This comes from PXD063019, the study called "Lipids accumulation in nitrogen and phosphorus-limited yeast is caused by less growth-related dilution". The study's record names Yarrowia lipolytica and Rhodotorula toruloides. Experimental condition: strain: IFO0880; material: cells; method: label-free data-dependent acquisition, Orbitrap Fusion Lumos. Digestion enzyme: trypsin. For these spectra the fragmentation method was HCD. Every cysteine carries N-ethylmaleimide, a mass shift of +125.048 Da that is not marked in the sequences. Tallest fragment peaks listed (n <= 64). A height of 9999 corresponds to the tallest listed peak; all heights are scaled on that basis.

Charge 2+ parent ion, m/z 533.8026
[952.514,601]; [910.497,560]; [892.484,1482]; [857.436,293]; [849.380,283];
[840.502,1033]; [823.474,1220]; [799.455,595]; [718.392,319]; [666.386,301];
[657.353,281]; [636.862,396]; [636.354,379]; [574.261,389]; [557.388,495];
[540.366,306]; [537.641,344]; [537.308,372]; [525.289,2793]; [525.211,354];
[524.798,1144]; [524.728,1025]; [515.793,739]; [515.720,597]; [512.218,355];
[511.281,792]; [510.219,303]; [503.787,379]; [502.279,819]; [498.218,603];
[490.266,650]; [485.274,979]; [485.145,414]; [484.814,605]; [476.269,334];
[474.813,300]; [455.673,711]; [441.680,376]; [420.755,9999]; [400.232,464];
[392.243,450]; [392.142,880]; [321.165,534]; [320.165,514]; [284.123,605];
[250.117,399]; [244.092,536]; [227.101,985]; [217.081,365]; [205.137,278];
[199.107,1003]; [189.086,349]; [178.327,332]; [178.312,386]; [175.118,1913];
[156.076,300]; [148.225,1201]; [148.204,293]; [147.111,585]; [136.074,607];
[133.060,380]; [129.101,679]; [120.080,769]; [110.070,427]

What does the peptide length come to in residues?
Its length is 9 residues.

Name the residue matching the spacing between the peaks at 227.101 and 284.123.
Spacing 57.022 -> glycine (G), residue mass 57.021.

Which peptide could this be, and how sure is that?
PEGPELLRR (confidence 98%)

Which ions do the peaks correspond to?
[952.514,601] y8-NH3; [910.497,560] ?; [892.484,1482] b8; [857.436,293] ?; [849.380,283] ?;
[840.502,1033] y7; [823.474,1220] y7-NH3; [799.455,595] ?; [718.392,319] ?; [666.386,301] ?;
[657.353,281] ?; [636.862,396] ?; [636.354,379] ?; [574.261,389] ?; [557.388,495] y4;
[540.366,306] y4-NH3; [537.641,344] ?; [537.308,372] ?; [525.289,2793] prec-NH3²⁺; [525.211,354] ?;
[524.798,1144] prec-H2O²⁺; [524.728,1025] ?; [515.793,739] ?; [515.720,597] ?; [512.218,355] ?;
[511.281,792] ?; [510.219,303] b5; [503.787,379] ?; [502.279,819] ?; [498.218,603] ?;
[490.266,650] ?; [485.274,979] y8²⁺; [485.145,414] ?; [484.814,605] ?; [476.269,334] y8-H2O²⁺;
[474.813,300] ?; [455.673,711] ?; [441.680,376] ?; [420.755,9999] y7²⁺; [400.232,464] ?;
[392.243,450] y6²⁺; [392.142,880] ?; [321.165,534] ?; [320.165,514] ?; [284.123,605] b3;
[250.117,399] ?; [244.092,536] ?; [227.101,985] b2; [217.081,365] ?; [205.137,278] ?;
[199.107,1003] a2; [189.086,349] ?; [178.327,332] ?; [178.312,386] ?; [175.118,1913] y1;
[156.076,300] ?; [148.225,1201] ?; [148.204,293] ?; [147.111,585] ?; [136.074,607] ?;
[133.060,380] ?; [129.101,679] ?; [120.080,769] ?; [110.070,427] ?

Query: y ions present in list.
y1, y4, y6, y7 and y8.

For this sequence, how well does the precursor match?
The theoretical m/z is 533.8038, which gives an error of -2.3 ppm.

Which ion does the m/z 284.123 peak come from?
The peak at m/z 284.123 is assigned to b3, which represents the first 3 residues (PEG), charge 1+.